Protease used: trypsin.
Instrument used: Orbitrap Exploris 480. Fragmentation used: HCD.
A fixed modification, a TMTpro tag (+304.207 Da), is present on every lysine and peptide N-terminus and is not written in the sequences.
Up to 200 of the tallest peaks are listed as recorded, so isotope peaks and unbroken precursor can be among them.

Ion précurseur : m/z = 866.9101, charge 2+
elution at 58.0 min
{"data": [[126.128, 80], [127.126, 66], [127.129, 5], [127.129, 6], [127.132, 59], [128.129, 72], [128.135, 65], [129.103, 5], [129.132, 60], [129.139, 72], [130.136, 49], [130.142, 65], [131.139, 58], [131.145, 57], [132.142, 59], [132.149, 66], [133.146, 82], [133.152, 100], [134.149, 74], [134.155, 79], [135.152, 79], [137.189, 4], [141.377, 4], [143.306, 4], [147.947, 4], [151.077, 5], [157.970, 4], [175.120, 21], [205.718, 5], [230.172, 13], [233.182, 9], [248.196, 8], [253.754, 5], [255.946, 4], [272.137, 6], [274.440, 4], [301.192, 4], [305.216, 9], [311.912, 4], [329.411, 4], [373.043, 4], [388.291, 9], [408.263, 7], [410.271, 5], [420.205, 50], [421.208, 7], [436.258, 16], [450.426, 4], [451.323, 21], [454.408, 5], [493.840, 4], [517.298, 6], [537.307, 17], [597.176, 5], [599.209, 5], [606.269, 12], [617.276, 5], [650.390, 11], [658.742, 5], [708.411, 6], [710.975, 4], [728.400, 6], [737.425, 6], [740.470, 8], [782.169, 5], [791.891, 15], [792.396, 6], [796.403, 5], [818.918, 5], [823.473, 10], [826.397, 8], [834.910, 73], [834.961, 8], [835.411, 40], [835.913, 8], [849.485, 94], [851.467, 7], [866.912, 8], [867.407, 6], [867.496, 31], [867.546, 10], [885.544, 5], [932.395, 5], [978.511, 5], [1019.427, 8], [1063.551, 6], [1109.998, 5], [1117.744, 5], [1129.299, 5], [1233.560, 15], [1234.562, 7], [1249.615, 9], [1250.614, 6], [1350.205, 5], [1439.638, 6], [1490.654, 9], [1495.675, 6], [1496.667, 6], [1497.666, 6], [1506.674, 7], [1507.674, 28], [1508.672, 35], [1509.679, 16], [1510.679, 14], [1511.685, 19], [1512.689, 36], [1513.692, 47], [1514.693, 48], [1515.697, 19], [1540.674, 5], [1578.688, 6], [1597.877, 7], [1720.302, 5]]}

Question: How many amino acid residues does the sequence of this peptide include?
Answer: Residue count: 12.

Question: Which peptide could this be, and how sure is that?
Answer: MTISNM[Oxidation]EADMNR
P(correct): 99%

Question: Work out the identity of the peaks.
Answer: 126.128 -> reporter | 127.126 -> reporter | 127.129 -> reporter | 127.129 -> reporter | 127.132 -> reporter | 128.129 -> reporter | 128.135 -> reporter | 129.132 -> reporter | 129.139 -> reporter | 130.136 -> reporter | 130.142 -> reporter | 131.139 -> reporter | 131.145 -> reporter | 132.142 -> reporter | 132.149 -> reporter | 133.146 -> reporter | 133.152 -> reporter | 134.149 -> reporter | 134.155 -> reporter | 135.152 -> reporter | 175.120 -> y1 | 272.137 -> y2-NH3 | 305.216 -> cleaved tag | 408.263 -> a1 | 420.205 -> y3 | 421.208 -> y3 M+1 | 436.258 -> b1 | 537.307 -> b2 | 606.269 -> y5 | 650.390 -> b3 | 737.425 -> b4 | 823.473 -> a5 | 834.910 -> precursor-CH4SO 2+ | 835.411 -> precursor-CH4SO 2+ M+1 | 835.913 -> precursor-CH4SO 2+ M+2 | 851.467 -> b5 | 866.912 -> precursor 2+ | 867.407 -> precursor 2+ M+1 | 932.395 -> y8-CH4SO | 1019.427 -> y9-CH4SO | 1063.551 -> b7-CH4SO | 1233.560 -> y11-CH4SO | 1234.562 -> y11-CH4SO M+1 | 1249.615 -> b9-CH4SO | 1250.614 -> b9-CH4SO M+1 | 1540.674 -> b11-H2O

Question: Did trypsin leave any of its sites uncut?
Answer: Missed cleavages: none.

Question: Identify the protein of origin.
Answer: Kinesin-like protein KIF21A (Kif21a, Q9QXL2), residues 940 to 951.

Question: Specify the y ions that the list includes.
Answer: y1, y3 and y5.